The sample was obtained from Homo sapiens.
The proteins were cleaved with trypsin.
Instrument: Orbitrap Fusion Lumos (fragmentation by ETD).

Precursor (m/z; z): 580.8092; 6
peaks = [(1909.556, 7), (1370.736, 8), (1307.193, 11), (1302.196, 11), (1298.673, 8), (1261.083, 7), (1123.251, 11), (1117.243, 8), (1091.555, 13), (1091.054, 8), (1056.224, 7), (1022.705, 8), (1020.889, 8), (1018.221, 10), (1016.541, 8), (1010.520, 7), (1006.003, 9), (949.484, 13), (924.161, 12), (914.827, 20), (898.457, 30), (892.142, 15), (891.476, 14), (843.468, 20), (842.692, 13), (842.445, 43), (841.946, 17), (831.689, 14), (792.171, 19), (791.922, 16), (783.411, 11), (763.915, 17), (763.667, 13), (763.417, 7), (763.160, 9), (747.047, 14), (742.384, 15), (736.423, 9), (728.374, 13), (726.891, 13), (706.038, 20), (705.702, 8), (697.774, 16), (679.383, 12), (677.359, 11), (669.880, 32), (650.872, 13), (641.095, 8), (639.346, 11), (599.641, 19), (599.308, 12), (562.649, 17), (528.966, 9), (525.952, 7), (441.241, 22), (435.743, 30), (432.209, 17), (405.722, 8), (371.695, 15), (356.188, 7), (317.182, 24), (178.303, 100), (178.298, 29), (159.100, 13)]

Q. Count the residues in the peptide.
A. The peptide is 32 residues long.

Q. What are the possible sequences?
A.
1. VEADRPGKLFIGGLNTETNEKALEAVFGKYGR	99%

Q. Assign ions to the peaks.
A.
mz,ion
159.10,z1
356.19,z6^2
405.72,z7^2
441.24,z8^2
1010.52,z9
783.41,z14^2
898.46,z16^2
599.31,z16^3
1006.00,z18^2
1091.05,z20^2
317.18,c3
432.21,c4
742.38,c7
371.70,c7^2
435.74,c8^2
650.87,c12^2
679.38,c13^2
528.97,c15^3
843.47,c16^2
562.65,c16^3
639.35,c18^3
677.36,c19^3
924.16,c26^3
599.64,z16^3 M+1
1091.56,z20^2 M+1

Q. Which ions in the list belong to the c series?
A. c3, c4, c7, c8, c12, c13, c15, c16, c18, c19 and c26.

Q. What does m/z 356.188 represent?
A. That's z6^2 at m/z 356.188, in other words the last 6 residues (FGKYGR), charge 2+.